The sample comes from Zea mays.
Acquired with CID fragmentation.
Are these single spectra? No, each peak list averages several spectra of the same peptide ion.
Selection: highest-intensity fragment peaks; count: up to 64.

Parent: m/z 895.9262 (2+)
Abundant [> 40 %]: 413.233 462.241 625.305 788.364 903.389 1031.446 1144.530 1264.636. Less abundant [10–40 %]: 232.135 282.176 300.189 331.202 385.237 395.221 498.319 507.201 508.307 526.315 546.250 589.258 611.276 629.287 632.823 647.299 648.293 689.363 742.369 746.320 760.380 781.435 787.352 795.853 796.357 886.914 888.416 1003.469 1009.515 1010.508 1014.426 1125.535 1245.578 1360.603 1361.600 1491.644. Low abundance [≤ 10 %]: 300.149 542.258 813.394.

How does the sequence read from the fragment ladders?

For the precursor at m/z 895.9262 in charge state 2+, the neutral mass is 1789.838 Da.

Beginning at water plus a proton (19.018), read the y ions from the C-terminus:
y2 232.135: +213.117 = a gap consistent with G + R, or N + V
y3 331.202: +99.067 = V
y4 462.241: +131.039 = M
y5 625.305: +163.064 = Y
y6 788.364: +163.059 = Y
y7 903.389: +115.025 = D
y8 1031.446: +128.057 = Q
y9 1144.530: +113.084 = L/I
y10 1245.578: +101.048 = T
y11 1360.603: +115.025 = D
y12 1491.644: +131.041 = M
The gap from the last y ion to the whole peptide (MH+) is 299.20, which corresponds to a gap of unknown composition

The b ions, taken from the N-terminus, build up from a proton (1.007):
b(n) 300.189: +299.182 = a gap consistent with L/I + W
b(n) 546.250: +246.061 = a gap consistent with D + M
b(n) 647.299: +101.049 = T
b(n) 760.380: +113.081 = L/I
b(n) 1003.469: +243.089 = a gap consistent with D + Q, or E + N, or G + W

Sequence with mass gaps: {299.182}MDTLQDYYMV{213.117}. Each L may be isoleucine.

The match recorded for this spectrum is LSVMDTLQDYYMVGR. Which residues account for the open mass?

299.182 Da is LSV, whose residues add up to 299.185.
213.117 Da is GR, whose residues add up to 213.123.
Calculated mass 1789.838 Da; observed 1789.838 Da.

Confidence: 0.99
Fragment assignments: 232.135 is y2, 282.176 is b3-H2O, 300.189 is b3, 331.202 is y3, 462.241 is y4, 546.250 is b5, 625.305 is y5, 629.287 is b6-H2O, 647.299 is b6, 648.293 is b6 isotope, 742.369 is b7-H2O, 746.320 is y12++, 760.380 is b7, 787.352 is y13-NH3++, 788.364 is y6, 795.853 is y13++, 796.357 is y13++ isotope, 886.914 is precursor-H2O++, 903.389 is y7, 1003.469 is b9, 1014.426 is y8-NH3, 1031.446 is y8, 1144.530 is y9, 1245.578 is y10, 1360.603 is y11, 1361.600 is y11 isotope, 1491.644 is y12